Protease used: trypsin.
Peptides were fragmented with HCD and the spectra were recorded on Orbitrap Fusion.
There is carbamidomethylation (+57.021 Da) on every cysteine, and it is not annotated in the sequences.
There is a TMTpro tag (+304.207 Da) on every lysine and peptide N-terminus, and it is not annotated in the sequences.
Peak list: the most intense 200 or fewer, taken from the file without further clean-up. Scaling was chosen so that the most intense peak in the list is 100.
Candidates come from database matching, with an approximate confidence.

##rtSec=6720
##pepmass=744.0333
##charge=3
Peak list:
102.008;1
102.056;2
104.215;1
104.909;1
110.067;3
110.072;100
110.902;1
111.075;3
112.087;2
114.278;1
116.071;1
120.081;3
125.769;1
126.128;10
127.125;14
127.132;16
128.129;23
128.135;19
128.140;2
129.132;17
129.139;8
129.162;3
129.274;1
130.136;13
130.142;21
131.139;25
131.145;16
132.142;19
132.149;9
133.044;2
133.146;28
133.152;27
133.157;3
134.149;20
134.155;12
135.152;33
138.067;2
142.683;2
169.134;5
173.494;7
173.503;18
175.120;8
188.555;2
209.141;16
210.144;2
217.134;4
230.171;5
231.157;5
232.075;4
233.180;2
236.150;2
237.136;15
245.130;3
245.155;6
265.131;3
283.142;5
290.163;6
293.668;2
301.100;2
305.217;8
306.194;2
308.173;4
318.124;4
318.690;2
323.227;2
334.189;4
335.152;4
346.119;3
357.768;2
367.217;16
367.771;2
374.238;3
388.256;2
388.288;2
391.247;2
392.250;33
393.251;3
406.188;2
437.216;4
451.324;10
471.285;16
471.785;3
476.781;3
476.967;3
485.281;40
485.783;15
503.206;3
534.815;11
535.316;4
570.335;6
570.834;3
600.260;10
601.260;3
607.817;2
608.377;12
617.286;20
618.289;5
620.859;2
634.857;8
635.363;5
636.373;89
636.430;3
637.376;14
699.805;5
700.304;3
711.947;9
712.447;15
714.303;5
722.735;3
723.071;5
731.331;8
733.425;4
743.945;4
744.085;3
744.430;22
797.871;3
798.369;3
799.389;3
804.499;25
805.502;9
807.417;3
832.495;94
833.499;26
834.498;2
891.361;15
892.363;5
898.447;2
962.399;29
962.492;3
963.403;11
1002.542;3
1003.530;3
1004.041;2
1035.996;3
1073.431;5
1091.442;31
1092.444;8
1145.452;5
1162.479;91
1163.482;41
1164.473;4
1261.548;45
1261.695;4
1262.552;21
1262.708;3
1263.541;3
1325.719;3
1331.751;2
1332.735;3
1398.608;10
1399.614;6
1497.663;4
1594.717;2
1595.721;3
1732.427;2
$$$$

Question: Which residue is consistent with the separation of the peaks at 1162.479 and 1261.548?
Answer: Observed 99.069, residue mass 99.068, matched to valine (V).

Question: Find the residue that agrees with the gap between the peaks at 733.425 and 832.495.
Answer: Measured gap 99.070 versus residue mass 99.068: a match to valine (V).

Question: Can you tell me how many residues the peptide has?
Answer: Length: 17 residues.

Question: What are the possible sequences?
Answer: SPFPVHVAEACNPNACR - high

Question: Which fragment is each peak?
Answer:
m/z 102.056: imm. E
m/z 110.072: imm. H
m/z 111.075: imm. H iso1
m/z 112.087: imm. R-NH3
m/z 120.081: imm. F
m/z 126.128: reporter
m/z 127.125: reporter
m/z 127.132: reporter
m/z 128.129: reporter
m/z 128.135: reporter
m/z 128.140: reporter
m/z 129.132: reporter
m/z 129.139: reporter
m/z 130.136: reporter
m/z 130.142: reporter
m/z 131.139: reporter
m/z 131.145: reporter
m/z 132.142: reporter
m/z 132.149: reporter
m/z 133.044: imm. C(cam)
m/z 133.146: reporter
m/z 133.152: reporter
m/z 133.157: reporter
m/z 134.149: reporter
m/z 134.155: reporter
m/z 135.152: reporter
m/z 175.120: y1
m/z 209.141: int(VH-CO)
m/z 210.144: int(VH-CO) iso1
m/z 217.134: int(PF-CO)
m/z 232.075: int(AC)
m/z 237.136: int(VH)
m/z 245.130: int(PF)
m/z 283.142: int(PNA)
m/z 305.217: cleaved tag
m/z 308.173: int(HVA)
m/z 318.124: y2-NH3
m/z 334.189: int(PVH)
m/z 335.152: y2
m/z 346.119: int(ACN)
m/z 392.250: b1
m/z 393.251: b1 iso1
m/z 406.188: y3
m/z 437.216: int(HVAE)
m/z 485.281: b6^2
m/z 485.783: b6^2 iso1
m/z 503.206: y4-NH3
m/z 534.815: b7^2
m/z 535.316: b7^2 iso1
m/z 570.335: b8^2
m/z 570.834: b8^2 iso1
m/z 600.260: y5-NH3
m/z 601.260: y5-NH3 iso1
m/z 608.377: a3
m/z 617.286: y5
m/z 618.289: y5 iso1
m/z 634.857: b9^2
m/z 635.363: b9^2 iso1
m/z 636.373: b3
m/z 637.376: b3 iso1
m/z 699.805: y12^2
m/z 700.304: y12^2 iso1
m/z 714.303: y6-NH3
m/z 731.331: y6
m/z 733.425: b4
m/z 797.871: y14^2
m/z 798.369: y14^2 iso1
m/z 804.499: a5
m/z 805.502: a5 iso1
m/z 807.417: b12^2
m/z 832.495: b5
m/z 833.499: b5 iso1
m/z 834.498: b5 iso2
m/z 891.361: y7
m/z 892.363: y7 iso1
m/z 962.399: y8
m/z 963.403: y8 iso1
m/z 1073.431: y9-H2O
m/z 1091.442: y9
m/z 1092.444: y9 iso1
m/z 1145.452: y10-NH3
m/z 1162.479: y10
m/z 1163.482: y10 iso1
m/z 1261.548: y11
m/z 1262.552: y11 iso1
m/z 1398.608: y12
m/z 1399.614: y12 iso1
m/z 1594.717: y14
m/z 1595.721: y14 iso1

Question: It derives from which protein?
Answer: Filamin-C (Flnc, Q8VHX6), residues 463 to 479.